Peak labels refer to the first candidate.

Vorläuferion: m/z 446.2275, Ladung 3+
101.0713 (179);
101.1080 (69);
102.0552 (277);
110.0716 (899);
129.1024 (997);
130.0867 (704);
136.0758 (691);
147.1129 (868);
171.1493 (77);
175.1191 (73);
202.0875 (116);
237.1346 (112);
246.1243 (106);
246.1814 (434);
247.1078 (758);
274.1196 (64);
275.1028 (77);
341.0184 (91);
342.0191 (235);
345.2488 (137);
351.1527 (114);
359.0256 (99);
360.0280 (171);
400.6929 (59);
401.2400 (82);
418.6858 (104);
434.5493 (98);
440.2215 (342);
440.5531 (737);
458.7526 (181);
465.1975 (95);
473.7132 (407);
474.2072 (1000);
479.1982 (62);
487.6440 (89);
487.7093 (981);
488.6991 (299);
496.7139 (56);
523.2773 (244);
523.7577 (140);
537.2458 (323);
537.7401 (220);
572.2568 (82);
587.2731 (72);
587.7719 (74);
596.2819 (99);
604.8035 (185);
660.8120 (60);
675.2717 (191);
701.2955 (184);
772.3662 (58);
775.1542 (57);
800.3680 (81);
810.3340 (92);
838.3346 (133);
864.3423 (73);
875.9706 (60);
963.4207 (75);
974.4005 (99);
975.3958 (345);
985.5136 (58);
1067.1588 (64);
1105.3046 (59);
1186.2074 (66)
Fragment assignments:
* 101.0713 = a1
* 101.1080 = immonium K
* 102.0552 = immonium E
* 110.0716 = immonium H
* 129.1024 = y1-H2O
* 130.0867 = y1-NH3
* 136.0758 = immonium Y
* 147.1129 = y1
* 237.1346 = internal-HV
* 246.1814 = y2
* 274.1196 = b2-H2O
* 275.1028 = b2-NH3
* 345.2488 = y3
* 401.2400 = y6^2
* 440.2215 = prec-H2O^3
* 440.5531 = prec-NH3^3
* 458.7526 = y7^2
* 487.7093 = b7-H2O^2
* 496.7139 = b7^2
* 523.2773 = y8^2
* 537.2458 = b8-H2O^2
* 537.7401 = b8-NH3^2
* 572.2568 = internal-DRYH
* 587.2731 = b9-NH3^2
* 587.7719 = b9-NH3^2+i
* 604.8035 = y9^2
* 675.2717 = b5-NH3
* 838.3346 = b6-NH3
* 975.3958 = b7-NH3
Match: QYEDRYHVVK (99%)
Molecular formula: C60H89N17O18
Theoretical neutral mass: 1335.6571 Da
Mass error: +2.6 ppm
Species: Anaerostipes caccae

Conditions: Organisms in this study: Anaerostipes caccae and Pseudoramibacter alactolyticus. The sample: material: cells; time: mid-exponential phase. Protease for the digest: trypsin. The measurements used Q Exactive as the mass spectrometer and HCD for fragmentation.